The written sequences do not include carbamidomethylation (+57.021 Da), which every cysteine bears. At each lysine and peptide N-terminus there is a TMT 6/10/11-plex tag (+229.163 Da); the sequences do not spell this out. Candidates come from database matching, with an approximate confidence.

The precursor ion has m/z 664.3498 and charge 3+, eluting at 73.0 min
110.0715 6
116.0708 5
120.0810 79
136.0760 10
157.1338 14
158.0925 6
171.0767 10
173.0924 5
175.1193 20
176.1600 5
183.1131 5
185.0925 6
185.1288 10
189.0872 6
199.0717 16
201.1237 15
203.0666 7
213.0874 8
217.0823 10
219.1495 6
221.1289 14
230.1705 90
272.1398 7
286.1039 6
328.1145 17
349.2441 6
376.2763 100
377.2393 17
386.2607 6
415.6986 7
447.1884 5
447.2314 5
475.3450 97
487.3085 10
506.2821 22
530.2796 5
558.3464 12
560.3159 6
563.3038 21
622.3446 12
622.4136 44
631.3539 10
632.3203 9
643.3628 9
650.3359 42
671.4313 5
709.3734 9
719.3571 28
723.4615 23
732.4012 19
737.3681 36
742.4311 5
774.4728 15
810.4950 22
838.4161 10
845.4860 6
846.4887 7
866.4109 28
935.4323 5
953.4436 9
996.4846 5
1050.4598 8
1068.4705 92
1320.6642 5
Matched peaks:
mz,ion
120.0810,imm. F
171.0767,ST-H2O internal
183.1131,LS-H2O internal
189.0872,ST internal
199.0717,SE-H2O internal
201.1237,LS internal
203.0666,SD internal
217.0823,SE internal
230.1705,cleaved tag
349.2441,a1
376.2763,y1
377.2393,b1
475.3450,y2
506.2821,b2
563.3038,b3
622.3446,a4
622.4136,y3
632.3203,b4-H2O
650.3359,b4
709.3734,a5
719.3571,b5-H2O
723.4615,y4
737.3681,b5
810.4950,y5
838.4161,a6
866.4109,b6
935.4323,b7-H2O
953.4436,b7
1050.4598,b8-H2O
1068.4705,b8
Top hit: FEGSSESDLSTFVK
Confidence in the match: 99%
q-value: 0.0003 | Precursor neutral mass: 1990.028 Da

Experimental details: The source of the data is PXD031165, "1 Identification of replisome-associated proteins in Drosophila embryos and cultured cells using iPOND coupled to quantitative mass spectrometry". Species: Drosophila melanogaster. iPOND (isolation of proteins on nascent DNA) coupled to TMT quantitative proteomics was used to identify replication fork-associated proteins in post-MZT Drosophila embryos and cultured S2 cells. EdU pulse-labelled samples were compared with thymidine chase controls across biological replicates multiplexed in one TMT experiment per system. EdU pulse (about 10 min) or thymidine chase (30 min), formaldehyde fixation, click biotinylation, streptavidin capture; trypsin digestion, TMT10plex labelling, MudPIT LC-MS/MS on Exploris 480 (embryos) or Q Exactive HF (S2 cells), Proteome Discoverer search results. Conditions of this sample: extract: iPOND streptavidin pull-down of EdU-labelled nascent chromatin; multiplexed conditions: EdU pulse and thymidine chase replicates. The peptides come from proteins digested with trypsin. For these spectra the fragmentation method was HCD.